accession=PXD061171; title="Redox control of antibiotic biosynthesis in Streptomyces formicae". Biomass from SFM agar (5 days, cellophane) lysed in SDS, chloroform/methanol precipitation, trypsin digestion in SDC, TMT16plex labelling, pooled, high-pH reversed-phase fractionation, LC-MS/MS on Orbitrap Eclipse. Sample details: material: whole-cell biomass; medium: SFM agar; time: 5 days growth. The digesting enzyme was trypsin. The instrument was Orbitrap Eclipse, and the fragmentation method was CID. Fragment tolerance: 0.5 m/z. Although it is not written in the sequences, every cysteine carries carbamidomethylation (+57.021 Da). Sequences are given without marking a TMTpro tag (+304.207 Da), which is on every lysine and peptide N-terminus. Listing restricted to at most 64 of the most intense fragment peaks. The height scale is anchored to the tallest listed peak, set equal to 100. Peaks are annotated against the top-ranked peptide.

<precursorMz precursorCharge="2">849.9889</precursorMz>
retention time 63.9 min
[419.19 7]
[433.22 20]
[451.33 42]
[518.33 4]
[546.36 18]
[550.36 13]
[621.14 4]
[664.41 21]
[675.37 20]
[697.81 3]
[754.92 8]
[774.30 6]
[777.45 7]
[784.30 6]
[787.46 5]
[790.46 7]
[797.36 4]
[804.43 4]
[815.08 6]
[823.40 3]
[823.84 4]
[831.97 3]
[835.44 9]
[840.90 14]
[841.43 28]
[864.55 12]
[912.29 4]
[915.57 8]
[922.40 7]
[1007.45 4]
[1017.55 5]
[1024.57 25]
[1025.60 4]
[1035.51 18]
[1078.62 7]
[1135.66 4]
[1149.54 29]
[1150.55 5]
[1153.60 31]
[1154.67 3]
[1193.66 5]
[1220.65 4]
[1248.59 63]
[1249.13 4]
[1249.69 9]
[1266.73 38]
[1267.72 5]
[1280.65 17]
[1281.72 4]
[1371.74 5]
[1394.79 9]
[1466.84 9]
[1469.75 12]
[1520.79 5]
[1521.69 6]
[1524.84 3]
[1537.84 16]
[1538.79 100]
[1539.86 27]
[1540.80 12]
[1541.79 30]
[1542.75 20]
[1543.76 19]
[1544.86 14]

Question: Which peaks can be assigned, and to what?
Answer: y_1 +K at 451.33 | y_2 +V at 550.36 | y_3 +N at 664.41 | y_4 +L at 777.45 | y_5 +S at 864.55 | y_6 +C at 1024.57 | y_7 +E at 1153.60 | y_8 +I at 1266.73 | b_1 +Q at 433.22 | b_2 +I at 546.36 | b_3 +E at 675.37 | b_4 +C at 835.44 | b_5 +S at 922.40 | b_6 +L at 1035.51 | b_7 +N at 1149.54 | b_8 +V at 1248.59 | y_7-H2O at 1135.66 | b_6-H2O at 1017.55 | a_2 at 518.33 | a_8 at 1220.65 | precursor-H2O++ at 840.90 | y_6 iso1 at 1025.60 | b_7 iso1 at 1150.55 | y_7 iso1 at 1154.67 | y_8 iso1 at 1267.72

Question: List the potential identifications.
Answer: QIECSLNVK, probability 0.99

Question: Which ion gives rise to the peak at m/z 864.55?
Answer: That's y_5 at m/z 864.55, in other words the last 5 residues (SLNVK), charge 1+.